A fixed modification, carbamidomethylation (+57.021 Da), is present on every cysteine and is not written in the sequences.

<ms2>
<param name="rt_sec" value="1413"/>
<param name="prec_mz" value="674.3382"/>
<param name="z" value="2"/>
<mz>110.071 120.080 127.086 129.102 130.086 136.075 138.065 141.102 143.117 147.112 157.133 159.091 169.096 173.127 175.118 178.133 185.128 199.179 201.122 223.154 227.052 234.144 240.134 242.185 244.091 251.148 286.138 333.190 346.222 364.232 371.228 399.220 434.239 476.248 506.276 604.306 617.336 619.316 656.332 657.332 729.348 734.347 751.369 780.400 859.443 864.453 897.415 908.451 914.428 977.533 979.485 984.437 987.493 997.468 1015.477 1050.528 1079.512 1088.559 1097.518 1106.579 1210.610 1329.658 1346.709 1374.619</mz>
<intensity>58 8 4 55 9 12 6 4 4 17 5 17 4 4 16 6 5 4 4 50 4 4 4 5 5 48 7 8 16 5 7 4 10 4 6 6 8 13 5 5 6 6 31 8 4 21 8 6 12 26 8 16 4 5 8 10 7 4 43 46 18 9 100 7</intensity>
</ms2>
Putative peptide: HLLSYDGQTWK
Certainty: firm, 99%
Mods: none
Matched intensity: 51%
Backbone bonds with an ion: 8 of 10
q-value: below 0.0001
Protein match: Z-DNA-binding protein 1 (Zbp1, Q9QY24)
Protein's organism: Mus musculus
Neutral mass: 1346.662 Da
Residues the ladder does not order: S4-Y5, G7-Q8
Annotated peaks:
- H immonium, 110.071
- y1-H2O, 129.102
- y1-NH3, 130.086
- Y immonium, 136.075
- y1, 147.112
- W immonium, 159.091
- LS-CO internal, 173.127
- LS internal, 201.122
- a2, 223.154
- b2, 251.148
- y2, 333.190
- b3-H2O, 346.222
- b3, 364.232
- y3, 434.239
- y5, 619.316
- b6, 729.348
- y6, 734.347
- b8, 914.428
- y8, 984.437
- b9-H2O, 997.468
- b9, 1015.477
- y9-H2O, 1079.512
- y9, 1097.518
- y10, 1210.610

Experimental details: The material is from Mus musculus. Experimental condition: strain: Hepa 1-6 syngeneic tumor; material: tumor tissue, formalin-fixed paraffin-embedded. Proteins were cut into peptides with trypsin. Instrument = Orbitrap Exploris 480.